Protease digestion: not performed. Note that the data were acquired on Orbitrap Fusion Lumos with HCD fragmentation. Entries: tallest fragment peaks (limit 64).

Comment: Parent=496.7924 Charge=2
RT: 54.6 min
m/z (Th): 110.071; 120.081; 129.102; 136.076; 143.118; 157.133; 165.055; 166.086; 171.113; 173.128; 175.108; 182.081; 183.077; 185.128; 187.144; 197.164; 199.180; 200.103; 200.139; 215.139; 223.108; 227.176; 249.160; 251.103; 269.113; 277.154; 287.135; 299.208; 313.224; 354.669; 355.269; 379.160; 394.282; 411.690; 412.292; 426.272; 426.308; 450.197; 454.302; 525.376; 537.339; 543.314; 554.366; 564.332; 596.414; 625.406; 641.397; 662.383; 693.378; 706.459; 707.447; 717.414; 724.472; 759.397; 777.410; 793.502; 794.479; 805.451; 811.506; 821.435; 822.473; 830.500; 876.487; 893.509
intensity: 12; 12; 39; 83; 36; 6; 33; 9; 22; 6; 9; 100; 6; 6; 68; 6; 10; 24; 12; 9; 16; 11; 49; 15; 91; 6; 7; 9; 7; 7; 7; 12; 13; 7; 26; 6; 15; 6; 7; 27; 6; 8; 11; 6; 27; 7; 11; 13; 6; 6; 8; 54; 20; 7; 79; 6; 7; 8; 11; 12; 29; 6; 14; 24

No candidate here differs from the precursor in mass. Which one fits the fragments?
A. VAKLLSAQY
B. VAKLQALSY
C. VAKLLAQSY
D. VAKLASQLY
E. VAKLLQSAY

C, namely VAKLLAQSY.

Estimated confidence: secure, 99%
Explained peaks:
136.076,Imm-Y
143.118,a2
157.133,internal-LA-CO
171.113,b2
182.081,y1
185.128,internal-LA
199.180,internal-LL-CO
200.103,internal-AQ
200.139,internal-AK
227.176,internal-LL
251.103,y2-H2O
269.113,y2
287.135,internal-AQS
299.208,b3
313.224,internal-AKL
355.269,internal-KLL
379.160,y3-H2O
394.282,b4-H2O
412.292,b4
426.272,internal-LLAQ
426.308,internal-AKLL
450.197,y4-H2O
525.376,b5
596.414,b6
706.459,b7-H2O
707.447,b7-NH3
724.472,b7
794.479,b8-NH3
805.451,y7-NH3
811.506,b8
822.473,y7
876.487,y8-NH3
893.509,y8